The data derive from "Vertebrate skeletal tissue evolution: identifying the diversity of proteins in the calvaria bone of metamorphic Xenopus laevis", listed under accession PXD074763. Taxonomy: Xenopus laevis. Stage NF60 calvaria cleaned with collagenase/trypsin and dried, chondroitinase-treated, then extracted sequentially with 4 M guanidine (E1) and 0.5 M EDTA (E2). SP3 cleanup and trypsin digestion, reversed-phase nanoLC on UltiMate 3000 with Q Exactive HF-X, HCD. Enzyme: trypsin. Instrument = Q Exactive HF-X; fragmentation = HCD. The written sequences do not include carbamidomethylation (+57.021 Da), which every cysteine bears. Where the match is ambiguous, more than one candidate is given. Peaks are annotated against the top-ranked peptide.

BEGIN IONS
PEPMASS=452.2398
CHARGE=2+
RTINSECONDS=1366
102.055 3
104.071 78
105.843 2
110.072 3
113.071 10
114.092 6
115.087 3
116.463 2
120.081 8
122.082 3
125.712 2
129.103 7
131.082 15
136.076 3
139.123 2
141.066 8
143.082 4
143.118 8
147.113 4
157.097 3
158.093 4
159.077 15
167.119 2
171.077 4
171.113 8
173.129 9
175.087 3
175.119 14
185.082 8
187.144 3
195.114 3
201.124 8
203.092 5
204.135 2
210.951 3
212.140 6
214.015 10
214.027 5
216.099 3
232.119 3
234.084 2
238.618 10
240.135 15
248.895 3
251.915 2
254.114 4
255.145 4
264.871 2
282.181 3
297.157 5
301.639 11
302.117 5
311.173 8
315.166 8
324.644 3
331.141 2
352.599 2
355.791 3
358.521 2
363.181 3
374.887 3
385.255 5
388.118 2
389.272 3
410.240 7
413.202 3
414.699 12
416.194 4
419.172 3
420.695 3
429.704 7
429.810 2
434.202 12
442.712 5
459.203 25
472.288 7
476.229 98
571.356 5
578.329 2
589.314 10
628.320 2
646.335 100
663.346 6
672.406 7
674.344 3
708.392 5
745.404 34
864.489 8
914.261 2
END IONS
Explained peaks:
175.119: y1+
363.181: y3+
476.229: y4+
238.618: y4++
589.314: y5+
646.335: y6+
745.404: y7+
159.077: b2+
315.166: b4+
158.093: y1-NH3+
459.203: y4-NH3+
141.066: b2-H2O+
240.135: b3-H2O+
297.157: b4-H2O+
410.240: b5-H2O+
131.082: a2+
129.103: internal-VG-CO
143.082: internal-P[Oxidation]G-CO
143.118: internal-GL-CO
157.097: internal-VG
171.077: internal-P[Oxidation]G
171.113: internal-GL
173.129: internal-TV-CO
201.124: internal-TV
302.117: internal-P[Oxidation]GM
Leading candidate: GTVGLP[Oxidation]GMR, 90%
Modifications: oxidation on P6 | Chemical formula: C37H66N12O12S | Backbone bonds with an ion: 6 of 8 | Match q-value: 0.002 | Residues the ladder does not order: G1-T2, G7-M8